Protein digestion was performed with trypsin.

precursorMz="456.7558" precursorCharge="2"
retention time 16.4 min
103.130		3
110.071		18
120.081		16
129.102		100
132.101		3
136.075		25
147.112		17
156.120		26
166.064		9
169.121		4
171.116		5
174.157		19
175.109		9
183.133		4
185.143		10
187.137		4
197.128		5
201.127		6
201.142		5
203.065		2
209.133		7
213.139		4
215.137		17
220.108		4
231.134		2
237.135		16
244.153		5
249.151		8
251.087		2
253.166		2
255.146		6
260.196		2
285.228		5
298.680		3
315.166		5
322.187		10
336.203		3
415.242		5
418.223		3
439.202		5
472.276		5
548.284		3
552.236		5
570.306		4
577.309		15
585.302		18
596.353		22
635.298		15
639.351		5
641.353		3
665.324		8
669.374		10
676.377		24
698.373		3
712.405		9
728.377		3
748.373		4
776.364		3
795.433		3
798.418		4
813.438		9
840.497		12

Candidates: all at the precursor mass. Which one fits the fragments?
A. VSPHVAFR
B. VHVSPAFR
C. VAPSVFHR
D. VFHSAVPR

Select B (VHVSPAFR).

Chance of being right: 95%
Marked peaks: [(676.377, "y6"), (110.071, "immonium H"), (120.081, "immonium F"), (237.135, "b2"), (577.309, "y5"), (322.187, "y2"), (813.438, "y7"), (795.433, "y7-H2O"), (336.203, "b3")]